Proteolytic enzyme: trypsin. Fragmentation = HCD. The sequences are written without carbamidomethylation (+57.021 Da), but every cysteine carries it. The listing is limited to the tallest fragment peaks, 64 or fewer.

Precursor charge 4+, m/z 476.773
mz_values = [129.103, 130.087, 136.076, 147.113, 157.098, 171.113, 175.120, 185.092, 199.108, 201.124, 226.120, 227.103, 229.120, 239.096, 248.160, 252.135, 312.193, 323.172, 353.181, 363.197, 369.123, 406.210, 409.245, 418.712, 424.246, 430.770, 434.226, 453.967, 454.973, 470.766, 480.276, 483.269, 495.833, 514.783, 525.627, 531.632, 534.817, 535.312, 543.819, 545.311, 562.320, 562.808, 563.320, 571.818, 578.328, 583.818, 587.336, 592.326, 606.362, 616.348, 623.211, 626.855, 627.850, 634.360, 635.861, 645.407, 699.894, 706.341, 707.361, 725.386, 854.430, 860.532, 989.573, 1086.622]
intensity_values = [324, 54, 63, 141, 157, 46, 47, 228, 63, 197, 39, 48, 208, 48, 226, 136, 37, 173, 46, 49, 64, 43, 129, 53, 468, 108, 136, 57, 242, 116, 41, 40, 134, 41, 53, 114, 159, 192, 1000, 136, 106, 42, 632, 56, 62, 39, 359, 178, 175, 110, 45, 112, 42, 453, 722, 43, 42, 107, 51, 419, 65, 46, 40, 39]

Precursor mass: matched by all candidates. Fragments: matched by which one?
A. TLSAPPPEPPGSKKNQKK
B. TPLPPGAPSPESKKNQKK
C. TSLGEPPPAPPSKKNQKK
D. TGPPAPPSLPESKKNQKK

B (TPLPPGAPSPESKKNQKK).

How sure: near certain
What each peak is:
m/z 129.103: y1-H2O
m/z 130.087: y1-NH3
m/z 147.113: y1
m/z 157.098: internal PS-CO
m/z 171.113: a2
m/z 185.092: internal PS
m/z 199.108: b2
m/z 226.120: internal PGA
m/z 227.103: internal PE
m/z 252.135: internal PPG
m/z 312.193: b3
m/z 323.172: internal PPGA
m/z 353.181: internal APSP
m/z 409.245: b4
m/z 424.246: y11^3
m/z 430.770: y7^2
m/z 531.632: y15^3
m/z 534.817: y9-H2O^2
m/z 535.312: y9-NH3^2
m/z 543.819: y9^2
m/z 545.311: b6-H2O
m/z 563.320: b6
m/z 578.328: y10-H2O^2
m/z 587.336: y10^2
m/z 606.362: a7
m/z 616.348: b7-H2O
m/z 626.855: y11-H2O^2
m/z 634.360: b7
m/z 635.861: y11^2
m/z 645.407: y5
m/z 699.894: y13^2
m/z 860.532: y7
m/z 989.573: y8
m/z 1086.622: y9